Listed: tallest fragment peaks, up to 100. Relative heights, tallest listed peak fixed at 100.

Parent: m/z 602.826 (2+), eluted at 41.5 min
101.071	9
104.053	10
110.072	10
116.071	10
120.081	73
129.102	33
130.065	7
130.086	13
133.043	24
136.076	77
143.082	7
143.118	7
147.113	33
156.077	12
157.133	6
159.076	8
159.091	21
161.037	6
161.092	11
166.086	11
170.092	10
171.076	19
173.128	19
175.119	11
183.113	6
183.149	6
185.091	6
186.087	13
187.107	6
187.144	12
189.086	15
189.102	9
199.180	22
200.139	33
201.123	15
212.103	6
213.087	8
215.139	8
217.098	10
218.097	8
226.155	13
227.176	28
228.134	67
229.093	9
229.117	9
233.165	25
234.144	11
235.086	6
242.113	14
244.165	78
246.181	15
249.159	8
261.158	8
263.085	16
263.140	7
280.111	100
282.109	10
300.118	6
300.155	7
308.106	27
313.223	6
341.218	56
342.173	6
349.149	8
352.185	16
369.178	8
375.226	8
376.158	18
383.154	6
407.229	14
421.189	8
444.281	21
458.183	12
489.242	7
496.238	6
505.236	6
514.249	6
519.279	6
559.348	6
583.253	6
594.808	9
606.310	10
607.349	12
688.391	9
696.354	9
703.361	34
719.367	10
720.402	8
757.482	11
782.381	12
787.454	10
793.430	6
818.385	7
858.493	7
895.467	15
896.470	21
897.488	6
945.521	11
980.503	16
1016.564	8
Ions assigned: 147.113 -> y1 +K | 375.226 -> y3 +LD | 559.348 -> y5 +AI | 688.391 -> y6 +E | 787.454 -> y7 +V | 858.493 -> y8 +A | 945.521 -> y9 +S | 1016.564 -> y10 +A | 189.086 -> b2 +ST | 129.102 -> y1-H2O | 130.086 -> y1-NH3 | 171.076 -> b2-H2O | 242.113 -> b3-H2O | 161.092 -> a2
Proposed peptides:
1. STASAVEAILDK 90%
PTMs: none; Chemical formula: C51H89N13O20; Share of listed intensity explained: 13%; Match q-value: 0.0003; Residues the ladder does not order: S1-T2, A8-I9, L10-D11

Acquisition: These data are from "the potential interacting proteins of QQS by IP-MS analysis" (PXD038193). Sample from Arabidopsis thaliana. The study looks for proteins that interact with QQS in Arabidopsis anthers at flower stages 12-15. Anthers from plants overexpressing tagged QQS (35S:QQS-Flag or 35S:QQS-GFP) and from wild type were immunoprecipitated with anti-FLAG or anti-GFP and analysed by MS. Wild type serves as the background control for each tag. Sample conditions: material: anthers; time: flower stage 12-15; genotype: wild type; extract: anti-FLAG immunoprecipitation. Enzymatic digestion was performed using trypsin. For these measurements the instrument was LTQ and fragmentation was done by HCD.